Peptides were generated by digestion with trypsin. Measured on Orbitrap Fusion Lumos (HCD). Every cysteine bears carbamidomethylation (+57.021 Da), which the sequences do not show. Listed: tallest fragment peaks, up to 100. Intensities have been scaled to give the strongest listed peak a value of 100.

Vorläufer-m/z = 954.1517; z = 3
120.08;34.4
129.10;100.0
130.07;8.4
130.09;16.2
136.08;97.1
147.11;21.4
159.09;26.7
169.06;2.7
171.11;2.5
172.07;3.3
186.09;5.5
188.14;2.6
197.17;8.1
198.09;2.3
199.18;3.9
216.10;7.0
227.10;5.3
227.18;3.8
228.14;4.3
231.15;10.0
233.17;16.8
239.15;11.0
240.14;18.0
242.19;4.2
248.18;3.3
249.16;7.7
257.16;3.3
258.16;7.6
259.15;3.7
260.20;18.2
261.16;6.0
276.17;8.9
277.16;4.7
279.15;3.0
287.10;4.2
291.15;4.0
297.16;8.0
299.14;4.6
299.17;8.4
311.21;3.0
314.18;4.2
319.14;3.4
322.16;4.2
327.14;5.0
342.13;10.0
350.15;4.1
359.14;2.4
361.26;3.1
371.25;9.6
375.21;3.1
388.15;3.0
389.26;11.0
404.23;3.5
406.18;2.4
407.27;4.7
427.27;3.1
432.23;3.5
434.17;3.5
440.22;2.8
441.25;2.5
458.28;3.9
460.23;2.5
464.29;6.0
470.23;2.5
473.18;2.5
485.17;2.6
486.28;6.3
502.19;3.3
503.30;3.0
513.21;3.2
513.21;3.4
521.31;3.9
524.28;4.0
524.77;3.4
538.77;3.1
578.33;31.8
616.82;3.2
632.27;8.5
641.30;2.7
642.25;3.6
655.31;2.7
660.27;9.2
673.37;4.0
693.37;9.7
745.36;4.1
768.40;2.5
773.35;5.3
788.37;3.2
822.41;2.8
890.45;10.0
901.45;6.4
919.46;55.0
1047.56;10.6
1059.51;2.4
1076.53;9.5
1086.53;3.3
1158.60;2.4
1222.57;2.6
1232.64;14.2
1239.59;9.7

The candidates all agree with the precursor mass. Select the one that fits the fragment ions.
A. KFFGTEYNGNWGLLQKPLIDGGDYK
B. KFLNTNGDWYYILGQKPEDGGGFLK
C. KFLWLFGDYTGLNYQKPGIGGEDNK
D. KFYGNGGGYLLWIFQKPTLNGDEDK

Choice B (KFLNTNGDWYYILGQKPEDGGGFLK).

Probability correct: 99%
Peak assignments: y(1)-H2O+ = 129.10; imm. Y = 136.08; y(9)+ = 919.46; imm. F = 120.08; y(6)+ = 578.33; imm. W = 159.09; y(1)+ = 147.11; y(2)+ = 260.20; y(1)-NH3+ = 130.09; y(12)+ = 1232.64; b(3)+ = 389.26; y(10)+ = 1047.56; PED internal = 342.13; b(8)+ = 890.45; y(7)+ = 693.37; b(10)+ = 1239.59; b(3)-H2O+ = 371.25; b(9)+ = 1076.53; b(2)+ = 276.17; LGQ internal = 299.17; YI-CO internal = 249.16; b(2)-H2O+ = 258.16; NT internal = 216.10; y(9)-H2O+ = 901.45; b(4)-NH3+ = 486.28; y(5)++ = 261.16; y(4)+ = 464.29; GQ internal = 186.09; PE internal = 227.10; YY internal = 327.14; YI internal = 277.16; y(3)+ = 407.27; YY-CO internal = 299.14; LN internal = 228.14; NGD internal = 287.10; y(2)-H2O+ = 242.19; WY-CO internal = 322.16; GQK internal = 314.18; WY internal = 350.15; y(10)++ = 524.28; y(13)++ = 673.37; y(5)+ = 521.31; IL-CO internal = 199.18; IL internal = 227.18; b(2)-NH3+ = 259.15; GGGF internal = 319.14; NG internal = 172.07; a(2)+ = 248.18; QK internal = 257.16; y(12)++ = 616.82; LGQK internal = 427.27; FLN internal = 375.21; a(3)+ = 361.26; b(9)++ = 538.77; b(4)+ = 503.30; TNGD internal = 388.15; y(8)+ = 822.41; YYI internal = 440.22; b(10)-NH3+ = 1222.57; NGDW internal = 473.18; KPED internal = 470.23; y(9)++ = 460.23; LG internal = 171.11; y(11)-NH3+ = 1158.60; GDW internal = 359.14; b(9)-NH3+ = 1059.51; NT-H2O internal = 198.09